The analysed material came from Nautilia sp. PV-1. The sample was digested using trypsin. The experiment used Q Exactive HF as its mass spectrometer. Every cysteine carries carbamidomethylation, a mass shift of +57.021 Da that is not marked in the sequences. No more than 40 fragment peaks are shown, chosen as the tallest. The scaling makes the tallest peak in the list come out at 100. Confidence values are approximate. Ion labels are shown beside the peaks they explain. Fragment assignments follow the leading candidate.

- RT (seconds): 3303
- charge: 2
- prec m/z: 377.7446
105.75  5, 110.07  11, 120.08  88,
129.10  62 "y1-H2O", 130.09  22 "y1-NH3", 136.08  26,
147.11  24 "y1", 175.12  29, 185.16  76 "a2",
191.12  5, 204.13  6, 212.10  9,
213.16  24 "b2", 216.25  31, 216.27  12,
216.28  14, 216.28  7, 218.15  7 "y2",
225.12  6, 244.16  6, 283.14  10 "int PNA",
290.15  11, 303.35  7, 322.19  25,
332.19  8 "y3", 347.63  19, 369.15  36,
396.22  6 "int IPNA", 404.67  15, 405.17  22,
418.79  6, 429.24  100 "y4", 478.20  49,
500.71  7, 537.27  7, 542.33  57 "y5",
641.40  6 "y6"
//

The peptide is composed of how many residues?
Number of residues: 7.

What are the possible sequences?
#1 IVIPNAK (prob. 0.99)

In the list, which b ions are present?
b2.

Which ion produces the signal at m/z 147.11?
Identity of m/z 147.11: y1 - the last residue (K), charge 1+.

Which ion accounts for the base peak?
m/z 429.24 is identified as y4, representing the last 4 residues (PNAK), charge 1+.

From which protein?
Sulfate/molybdate ABC transporter, permease protein (NAMH_1313, B9L5R7, Nautilia profundicola), residues 172 to 178.